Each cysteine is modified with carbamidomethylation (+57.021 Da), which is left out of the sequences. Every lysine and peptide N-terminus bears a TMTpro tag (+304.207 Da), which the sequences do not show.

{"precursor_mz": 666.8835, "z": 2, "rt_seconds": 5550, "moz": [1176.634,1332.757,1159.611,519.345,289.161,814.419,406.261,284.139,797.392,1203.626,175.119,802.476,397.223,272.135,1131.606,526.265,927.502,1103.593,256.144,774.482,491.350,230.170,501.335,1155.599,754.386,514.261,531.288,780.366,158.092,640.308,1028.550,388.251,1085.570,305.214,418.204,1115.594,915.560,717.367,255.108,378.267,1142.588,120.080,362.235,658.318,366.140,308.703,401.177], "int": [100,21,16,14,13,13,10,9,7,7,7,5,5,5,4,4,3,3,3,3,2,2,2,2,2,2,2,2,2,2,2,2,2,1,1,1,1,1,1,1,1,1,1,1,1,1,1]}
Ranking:
* TIPWLENR: high
Calculated mass: 1331.7522 Da | Mass error: +0.2 ppm | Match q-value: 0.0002 | Observed mass: 1331.752 Da
Fragment matches:
ion	m/z
y1-NH3	158.092
y1	175.119
y2-NH3	272.135
y2	289.161
cleaved tag	305.214
a1	378.267
IPW internal	397.223
y3-NH3	401.177
b1	406.261
y3	418.204
a2	491.350
b2-H2O	501.335
y4-NH3	514.261
b2	519.345
PWLE internal	526.265
y4	531.288
PWLEN internal	640.308
y5	717.367
a4	774.482
y6-NH3	797.392
b4	802.476
y6	814.419
b5	915.560
y7	927.502
p	1332.757

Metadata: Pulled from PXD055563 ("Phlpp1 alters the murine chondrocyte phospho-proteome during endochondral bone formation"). Biological source: Mus musculus. Sample conditions: material: chondrocytes; extract: total protein (unenriched); fraction: 01. The peptides result from digestion with trypsin. Mass spectrometer used: Orbitrap Fusion Lumos.